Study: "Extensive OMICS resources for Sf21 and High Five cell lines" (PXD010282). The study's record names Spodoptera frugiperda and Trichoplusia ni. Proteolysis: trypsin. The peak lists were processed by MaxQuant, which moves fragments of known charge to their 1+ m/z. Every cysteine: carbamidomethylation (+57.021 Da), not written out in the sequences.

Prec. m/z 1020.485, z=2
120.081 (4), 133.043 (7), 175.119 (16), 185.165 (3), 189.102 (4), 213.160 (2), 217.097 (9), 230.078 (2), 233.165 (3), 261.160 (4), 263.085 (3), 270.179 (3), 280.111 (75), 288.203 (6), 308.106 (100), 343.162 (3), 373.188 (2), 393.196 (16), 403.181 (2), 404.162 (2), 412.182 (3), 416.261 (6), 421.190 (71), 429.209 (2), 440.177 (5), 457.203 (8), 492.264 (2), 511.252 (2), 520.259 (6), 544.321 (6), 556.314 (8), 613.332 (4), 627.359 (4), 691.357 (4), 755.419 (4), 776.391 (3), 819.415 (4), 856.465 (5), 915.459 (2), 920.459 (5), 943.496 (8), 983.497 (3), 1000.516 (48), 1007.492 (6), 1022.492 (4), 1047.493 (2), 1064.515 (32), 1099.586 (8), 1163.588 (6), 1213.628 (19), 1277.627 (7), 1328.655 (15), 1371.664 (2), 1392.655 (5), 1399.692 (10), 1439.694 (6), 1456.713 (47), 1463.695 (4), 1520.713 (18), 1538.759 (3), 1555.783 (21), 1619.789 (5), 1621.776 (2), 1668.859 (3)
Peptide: CFIVGADNVGSTQM[Oxidation]QQIR (prob. 99%)
PTMs: oxidation on M14
Molecular formula: C84H138N26O29S2
Calculated monoisotopic mass: 2038.9564 Da
Explained intensity: 89%
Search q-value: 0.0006
Neutral mass: 2038.955 Da
Fragment matches: 120.081 = imm F; 133.043 = a1; 175.119 = y1; 185.165 = int(IV-CO); 213.160 = int(IV); 230.078 = int(DN); 233.165 = int(FI-CO); 261.160 = int(FI); 270.179 = int(IVG); 280.111 = a2; 288.203 = y2; 308.106 = b2; 343.162 = int(VGAD); 393.196 = a3; 403.181 = b3-H2O; 404.162 = int(QM[Oxidation]Q); 416.261 = y3; 421.190 = b3; 492.264 = a4; 520.259 = b4; 544.321 = y4; 627.359 = y5-CH4SO; 691.357 = y5; 755.419 = y6-CH4SO; 819.415 = y6; 856.465 = y7-CH4SO; 920.459 = y7; 943.496 = y8-CH4SO; 1000.516 = y9-CH4SO; 1007.492 = y8; 1047.493 = y9-NH3; 1064.515 = y9; 1099.586 = y10-CH4SO; 1163.588 = y10; 1213.628 = y11-CH4SO; 1277.627 = y11; 1328.655 = y12-CH4SO; 1392.655 = y12; 1399.692 = y13-CH4SO; 1456.713 = y14-CH4SO; 1463.695 = y13; 1520.713 = y14; 1555.783 = y15-CH4SO; 1619.789 = y15; 1668.859 = y16-CH4SO